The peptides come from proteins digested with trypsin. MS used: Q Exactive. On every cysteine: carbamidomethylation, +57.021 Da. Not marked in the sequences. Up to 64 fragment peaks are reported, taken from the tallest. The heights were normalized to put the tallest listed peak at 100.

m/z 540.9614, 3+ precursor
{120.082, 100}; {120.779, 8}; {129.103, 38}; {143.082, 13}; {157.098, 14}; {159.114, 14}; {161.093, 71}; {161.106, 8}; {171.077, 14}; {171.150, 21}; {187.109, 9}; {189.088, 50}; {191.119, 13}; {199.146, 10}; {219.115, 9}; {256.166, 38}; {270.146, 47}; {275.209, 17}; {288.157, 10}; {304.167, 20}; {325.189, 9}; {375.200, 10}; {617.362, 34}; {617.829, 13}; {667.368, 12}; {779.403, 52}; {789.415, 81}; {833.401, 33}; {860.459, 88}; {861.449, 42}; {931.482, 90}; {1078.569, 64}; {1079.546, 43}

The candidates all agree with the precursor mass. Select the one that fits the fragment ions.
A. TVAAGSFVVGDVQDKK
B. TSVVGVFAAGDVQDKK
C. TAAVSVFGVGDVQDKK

Answer: B
b and y ions matched: 3 for A, 10 for B and 3 for C.

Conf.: very high, 99%
Annotated peaks: y(2) = 275.209, y(5) = 617.362, y(7) = 789.415, y(8) = 860.459, y(9) = 931.482, y(10) = 1078.569, y(12)++ = 617.829, y(13)++ = 667.368, b(2) = 189.088, b(3) = 288.157, y(1)-H2O = 129.103, y(3)-NH3++ = 187.109, b(2)-H2O = 171.077, b(3)-H2O = 270.146, a(2) = 161.093, int. AA = 143.082, int. VG = 157.098, int. VV-CO = 171.150, int. FA-CO = 191.119, int. VV = 199.146, int. FA = 219.115, int. VVG = 256.166, int. GVF = 304.167, imm(F) = 120.082